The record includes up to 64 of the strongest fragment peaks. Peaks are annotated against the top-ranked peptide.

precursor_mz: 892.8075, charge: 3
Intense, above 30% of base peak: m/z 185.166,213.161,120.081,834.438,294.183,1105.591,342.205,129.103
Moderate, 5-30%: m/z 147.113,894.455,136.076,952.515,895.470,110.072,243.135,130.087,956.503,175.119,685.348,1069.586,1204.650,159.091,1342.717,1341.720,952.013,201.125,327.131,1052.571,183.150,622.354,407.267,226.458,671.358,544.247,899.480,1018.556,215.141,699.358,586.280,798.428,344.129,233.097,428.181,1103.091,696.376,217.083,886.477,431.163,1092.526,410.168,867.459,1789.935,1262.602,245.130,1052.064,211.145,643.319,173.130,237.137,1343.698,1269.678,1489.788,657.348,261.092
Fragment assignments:
ion	m/z
H immonium	110.072
F immonium	120.081
y1-18	129.103
y1-17	130.087
y1	147.113
internal SI-28	173.130
internal LP-28	183.150
a2	185.166
internal SI	201.125
internal LP	211.145
b2	213.161
internal TI	215.141
internal MT	233.097
internal HV	237.137
internal IE	243.135
internal PF	245.130
internal EM	261.092
y2	294.183
internal PDN	327.131
b3	342.205
y3	407.267
internal PDNT	428.181
y5	622.354
b6-18	643.319
y12^2+	671.358
y7	834.438
y16^2+	895.470
y17^2+	952.013
y17^2+ isotope	952.515
y9	1018.556
y19^2+	1052.064
y19^2+ isotope	1052.571
y10	1105.591
y11	1204.650
y12	1341.720
y12 isotope	1342.717
y16	1789.935
Suggested sequence: VIEMTSILGPFFHVSALPDNTIFK, very strong
Modifications: none | Elemental formula: C126H194N28O34S | Theoretical neutral mass: 2675.4033 Da | Error: -1.0 ppm | Bonds covered: 14 of 23 | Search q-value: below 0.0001

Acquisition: Digestion: trypsin. The fragmentation method was HCD.